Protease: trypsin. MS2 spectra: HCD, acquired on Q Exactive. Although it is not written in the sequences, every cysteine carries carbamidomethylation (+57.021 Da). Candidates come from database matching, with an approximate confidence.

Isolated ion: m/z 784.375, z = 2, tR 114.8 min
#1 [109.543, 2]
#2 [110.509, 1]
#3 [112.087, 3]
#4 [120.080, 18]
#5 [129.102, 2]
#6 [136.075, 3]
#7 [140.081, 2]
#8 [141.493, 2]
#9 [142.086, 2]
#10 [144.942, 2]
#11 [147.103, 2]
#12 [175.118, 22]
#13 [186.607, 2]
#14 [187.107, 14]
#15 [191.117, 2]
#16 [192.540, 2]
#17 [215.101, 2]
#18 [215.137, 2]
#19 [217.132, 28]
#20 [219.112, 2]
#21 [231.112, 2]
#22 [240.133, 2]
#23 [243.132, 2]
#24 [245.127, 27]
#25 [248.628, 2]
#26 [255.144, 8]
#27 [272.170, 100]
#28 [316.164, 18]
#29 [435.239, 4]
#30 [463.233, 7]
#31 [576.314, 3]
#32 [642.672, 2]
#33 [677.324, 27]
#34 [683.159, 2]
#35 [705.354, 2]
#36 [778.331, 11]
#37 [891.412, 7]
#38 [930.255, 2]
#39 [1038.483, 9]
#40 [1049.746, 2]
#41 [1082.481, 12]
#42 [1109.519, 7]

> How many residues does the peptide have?
Residue count: 13.

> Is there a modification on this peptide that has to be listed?
No, none to report.

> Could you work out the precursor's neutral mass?
1566.735 Da, found by subtracting 1.00728 from the m/z and multiplying the difference by 2.

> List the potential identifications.
DVPFAFIEFDDPR
Match probability: 99%
Not ruled out: none

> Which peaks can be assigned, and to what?
112.087 immonium R-NH3, 120.080 immonium F, 175.118 y(1)+, 187.107 a(2)+, 191.117 FA-CO internal, 215.101 b(2)+, 215.137 IE-CO internal, 217.132 PF-CO internal, 219.112 FA internal, 243.132 IE internal, 245.127 PF internal, 255.144 y(2)-NH3+, 272.170 y(2)+, 316.164 PFA internal, 463.233 PFAF internal, 576.314 PFAFI internal, 677.324 b(6)+, 705.354 PFAFIE internal, 778.331 y(6)+, 891.412 y(7)+, 1038.483 y(8)+, 1109.519 y(9)+

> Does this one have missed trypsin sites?
Missed cleavages: none.

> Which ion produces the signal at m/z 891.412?
For m/z 891.412, the assignment is y(7)+: the last 7 residues (IEFDDPR), charge 1+.